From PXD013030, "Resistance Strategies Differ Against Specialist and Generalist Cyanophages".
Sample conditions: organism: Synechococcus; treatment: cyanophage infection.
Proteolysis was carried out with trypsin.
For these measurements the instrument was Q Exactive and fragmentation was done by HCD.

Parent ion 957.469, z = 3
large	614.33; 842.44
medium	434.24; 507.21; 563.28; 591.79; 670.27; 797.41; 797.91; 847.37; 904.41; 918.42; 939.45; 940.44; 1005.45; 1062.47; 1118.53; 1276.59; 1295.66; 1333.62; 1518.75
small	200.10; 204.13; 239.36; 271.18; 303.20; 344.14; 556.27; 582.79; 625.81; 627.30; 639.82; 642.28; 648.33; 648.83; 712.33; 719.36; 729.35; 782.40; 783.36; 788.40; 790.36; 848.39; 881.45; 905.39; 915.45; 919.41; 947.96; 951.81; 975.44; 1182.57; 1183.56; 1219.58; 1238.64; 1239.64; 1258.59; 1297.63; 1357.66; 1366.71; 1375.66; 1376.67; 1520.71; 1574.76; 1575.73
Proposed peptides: {"EQAK[+58.0055]PIADSNAIAQVGTISAGNDEEVGK": "speculative, 30%", "something unlisted": "fair, 70%"}
Observed mass: 2869.385 Da
Ions assigned: y2 = 204.13, y3 = 303.20, b12-H2O(2+) = 639.82, b12(2+) = 648.83, y7 = 790.36, b15(2+) = 797.91, y8 = 847.37, y9 = 918.42, precursor-NH3(3+) = 951.81, y10 = 1005.45, y11 = 1118.53, b11 = 1183.56, y12 = 1219.58, y13-H2O = 1258.59, y13 = 1276.59, y14-H2O = 1357.66, y14 = 1375.66, y14 13C = 1376.67, y16 = 1574.76